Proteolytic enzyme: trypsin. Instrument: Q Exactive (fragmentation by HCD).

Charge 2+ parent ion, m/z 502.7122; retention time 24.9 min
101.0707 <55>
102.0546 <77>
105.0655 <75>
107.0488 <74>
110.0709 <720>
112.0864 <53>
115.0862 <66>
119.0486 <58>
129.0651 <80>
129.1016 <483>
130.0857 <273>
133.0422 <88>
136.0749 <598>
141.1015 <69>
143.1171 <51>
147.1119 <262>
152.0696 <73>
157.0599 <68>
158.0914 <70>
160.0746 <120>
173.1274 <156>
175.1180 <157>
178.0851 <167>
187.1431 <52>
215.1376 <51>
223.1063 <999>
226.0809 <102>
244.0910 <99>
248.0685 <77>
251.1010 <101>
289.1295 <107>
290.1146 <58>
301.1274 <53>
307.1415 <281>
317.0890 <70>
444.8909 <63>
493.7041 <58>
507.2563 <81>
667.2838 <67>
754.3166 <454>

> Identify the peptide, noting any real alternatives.
SYSC(+57.02)SIC(+57.02)K
Estimated confidence: 0.99

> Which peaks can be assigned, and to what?
129.1016 -> y1-18 | 130.0857 -> y1-17 | 133.0422 -> imm. C(cam) | 136.0749 -> imm. Y | 147.1119 -> y1 | 223.1063 -> a2 | 248.0685 -> int(SC(+57.02)) | 251.1010 -> b2 | 289.1295 -> y2-18 | 290.1146 -> y2-17 | 307.1415 -> y2 | 493.7041 -> parent-18^2+ | 507.2563 -> y4 | 667.2838 -> y5 | 754.3166 -> y6